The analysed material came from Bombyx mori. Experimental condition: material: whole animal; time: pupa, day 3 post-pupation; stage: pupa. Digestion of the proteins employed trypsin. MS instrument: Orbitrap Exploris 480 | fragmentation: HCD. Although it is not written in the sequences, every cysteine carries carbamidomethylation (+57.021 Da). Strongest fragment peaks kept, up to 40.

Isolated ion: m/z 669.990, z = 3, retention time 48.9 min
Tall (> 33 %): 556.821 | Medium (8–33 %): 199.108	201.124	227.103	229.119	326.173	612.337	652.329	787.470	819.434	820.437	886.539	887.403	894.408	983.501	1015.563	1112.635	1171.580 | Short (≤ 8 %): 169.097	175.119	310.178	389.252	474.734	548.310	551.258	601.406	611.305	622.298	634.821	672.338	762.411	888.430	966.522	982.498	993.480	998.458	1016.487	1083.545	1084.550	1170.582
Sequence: ADAHGVATNGVQSQGSFAYK
How sure: 90%
Formula: C86H130N26O30
Theoretical neutral mass: 2006.9446 Da
Cleavages seen: 7 of 19
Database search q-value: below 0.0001
Protein: Putative cuticle protein (BmorCPR15, C0H6K6)
Residues the ladder does not order: A1-V6, T8-N9, Q12-Q14, G15-A18, Y19-K20
Peak assignments: 310.178 [y2], 672.338 [y6], 1171.580 [y11], 551.258 [b6], 622.298 [b7], 894.408 [b10], 993.480 [b11], 998.458 [y9-NH3]
Probably mixed in: VEPEVGEVINKK (2+, m/z 670.88): 229.119 [b2], 326.173 [b3], 389.252 [y3], 601.406 [y5], 611.305 [b6], 787.470 [y7], 886.539 [y8], 1112.635 [y10]